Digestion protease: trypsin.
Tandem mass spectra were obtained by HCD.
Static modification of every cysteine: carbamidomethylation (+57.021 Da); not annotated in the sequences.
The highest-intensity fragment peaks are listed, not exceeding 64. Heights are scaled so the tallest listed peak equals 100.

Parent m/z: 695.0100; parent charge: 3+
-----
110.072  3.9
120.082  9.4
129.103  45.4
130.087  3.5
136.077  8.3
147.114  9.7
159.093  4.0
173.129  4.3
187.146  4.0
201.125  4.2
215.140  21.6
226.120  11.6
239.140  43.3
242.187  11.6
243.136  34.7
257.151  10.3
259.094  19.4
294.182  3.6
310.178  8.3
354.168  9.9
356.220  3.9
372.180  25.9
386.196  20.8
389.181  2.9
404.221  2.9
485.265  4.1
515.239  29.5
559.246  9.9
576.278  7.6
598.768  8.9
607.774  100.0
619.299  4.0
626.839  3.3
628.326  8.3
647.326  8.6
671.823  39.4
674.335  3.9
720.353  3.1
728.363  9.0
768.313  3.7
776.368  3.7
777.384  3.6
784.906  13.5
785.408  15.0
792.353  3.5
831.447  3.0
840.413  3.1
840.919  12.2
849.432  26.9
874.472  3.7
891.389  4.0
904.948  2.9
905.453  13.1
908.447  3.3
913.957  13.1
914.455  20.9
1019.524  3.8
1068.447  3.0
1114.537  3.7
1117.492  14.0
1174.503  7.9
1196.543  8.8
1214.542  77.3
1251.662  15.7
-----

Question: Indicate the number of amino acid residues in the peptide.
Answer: 17 residues.

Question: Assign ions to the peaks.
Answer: 147.11: y1, 310.18: y2, 576.28: y4, 647.33: y5, 776.37: y6, 891.39: y7, 1117.49: y9, 559.25: y9^2, 1214.54: y10, 607.77: y10^2, 671.82: y11^2, 728.36: y12^2, 784.91: y13^2, 849.43: y14^2, 913.96: y15^2, 257.15: b2, 386.20: b3, 515.24: b4, 628.33: b5, 129.10: y1-H2O, 130.09: y1-NH3, 1196.54: y10-H2O, 598.77: y10-H2O^2, 840.41: y14-H2O^2, 840.92: y14-NH3^2, 904.95: y15-H2O^2, 239.14: b2-H2O, 215.14: internal LE-CO, 242.19: internal LK, 243.14: internal LE, 259.09: internal EE, 354.17: internal LEE-H2O, 356.22: internal ELL, 372.18: internal LEE, 485.27: internal LEEL, 110.07: immonium H, 136.08: immonium Y, 785.41: y13^2 13C, 914.46: y15^2 13C

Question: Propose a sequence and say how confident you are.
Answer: [+42.0106]-TLEELLKPPEDEAEHYK
Estimated confidence: fairly confident